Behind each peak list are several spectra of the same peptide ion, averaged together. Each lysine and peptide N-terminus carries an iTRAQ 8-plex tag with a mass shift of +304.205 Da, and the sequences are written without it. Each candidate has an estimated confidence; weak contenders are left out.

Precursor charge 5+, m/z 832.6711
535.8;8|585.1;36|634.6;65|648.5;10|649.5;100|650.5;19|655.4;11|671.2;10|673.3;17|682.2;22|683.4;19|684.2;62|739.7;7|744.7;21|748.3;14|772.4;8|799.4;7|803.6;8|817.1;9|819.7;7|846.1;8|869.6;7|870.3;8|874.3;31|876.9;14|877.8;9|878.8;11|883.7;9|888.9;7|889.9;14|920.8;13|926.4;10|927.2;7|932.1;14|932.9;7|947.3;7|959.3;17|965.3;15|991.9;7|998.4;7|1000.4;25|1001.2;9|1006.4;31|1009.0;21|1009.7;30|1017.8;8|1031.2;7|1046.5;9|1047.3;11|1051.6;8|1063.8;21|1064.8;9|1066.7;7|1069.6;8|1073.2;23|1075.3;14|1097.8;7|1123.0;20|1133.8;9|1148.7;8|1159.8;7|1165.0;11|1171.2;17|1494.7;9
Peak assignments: 585.1 -> b9++; 634.6 -> b10++; 649.5 -> y3; 650.5 -> y3 isotope; 684.2 -> b11++; 744.7 -> b5; 876.9 -> y5; 877.8 -> y5 isotope; 1006.4 -> y15++; 1009.0 -> b18-H2O++; 1017.8 -> b18++; 1063.8 -> y16++; 1069.6 -> b8; 1075.3 -> b19++; 1148.7 -> y18++
Rank 1: VGLVAPIDVVVQPGNTGLDPSQTSFFQVLNIPTK (prob. 0.90)
Modified residues: only the fixed ones
Elemental formula: C176[13C]14H308N46[15N]2O55
Theoretical neutral mass: 4158.3190 Da
Backbone bonds with an ion: 10 of 33

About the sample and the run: The sample was sourced from Arabidopsis thaliana. Ions fragmented via CID. The fragment scans are low resolution (about ±0.5 m/z).